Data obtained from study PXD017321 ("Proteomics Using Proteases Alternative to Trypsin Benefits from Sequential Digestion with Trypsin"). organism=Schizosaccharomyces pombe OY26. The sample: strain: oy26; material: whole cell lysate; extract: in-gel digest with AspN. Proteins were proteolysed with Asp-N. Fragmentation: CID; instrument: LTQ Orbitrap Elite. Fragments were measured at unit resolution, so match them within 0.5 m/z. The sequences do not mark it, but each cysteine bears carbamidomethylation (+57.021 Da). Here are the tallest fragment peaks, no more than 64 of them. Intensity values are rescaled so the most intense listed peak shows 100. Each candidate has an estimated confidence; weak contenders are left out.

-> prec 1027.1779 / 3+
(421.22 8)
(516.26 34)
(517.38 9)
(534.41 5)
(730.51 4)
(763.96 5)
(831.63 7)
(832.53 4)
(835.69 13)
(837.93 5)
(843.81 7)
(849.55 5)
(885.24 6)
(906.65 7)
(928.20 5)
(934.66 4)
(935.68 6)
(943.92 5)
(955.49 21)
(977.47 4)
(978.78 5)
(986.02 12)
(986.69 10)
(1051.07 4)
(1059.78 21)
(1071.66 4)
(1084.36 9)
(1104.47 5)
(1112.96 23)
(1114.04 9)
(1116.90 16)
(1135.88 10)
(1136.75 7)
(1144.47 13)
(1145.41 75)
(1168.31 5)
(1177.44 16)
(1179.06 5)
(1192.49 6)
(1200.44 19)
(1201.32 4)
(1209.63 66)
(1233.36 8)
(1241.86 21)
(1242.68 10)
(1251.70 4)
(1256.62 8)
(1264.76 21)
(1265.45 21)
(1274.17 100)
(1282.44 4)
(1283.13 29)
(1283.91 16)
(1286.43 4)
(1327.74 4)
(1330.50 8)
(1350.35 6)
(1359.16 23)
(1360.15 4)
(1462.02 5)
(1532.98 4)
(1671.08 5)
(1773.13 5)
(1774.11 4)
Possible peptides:
1. DTFGIEEGLM[+15.9949]TTVHATTATQKTVDGPSKK	high
PTMs: oxidation on M10; Chemical formula: C131H215N35O48S; Precursor mass error: -2.0 ppm; Explained intensity: 31%; Bond coverage: 14 of 28; Order not fixed by the main ion series: D1-T2, G8-L9, A15-K21, V23-D24, G25-K29
Ions assigned:
b4: 421.22
y5: 516.26
y5+i: 517.38
b5: 534.41
y7: 730.51
y8: 831.63
y8+i: 832.53
y16²⁺: 835.69
y17²⁺: 885.24
y18²⁺: 935.68
y27³⁺: 955.49
y19²⁺: 986.02
y20²⁺: 1059.78
y22-H2O²⁺: 1135.88
y22²⁺: 1144.47
b11-H2O: 1192.49
y23-H2O²⁺ or y23-NH3²⁺: 1200.44
y24-H2O²⁺: 1264.76
y25²⁺: 1330.50
y26²⁺: 1359.16
y15: 1532.98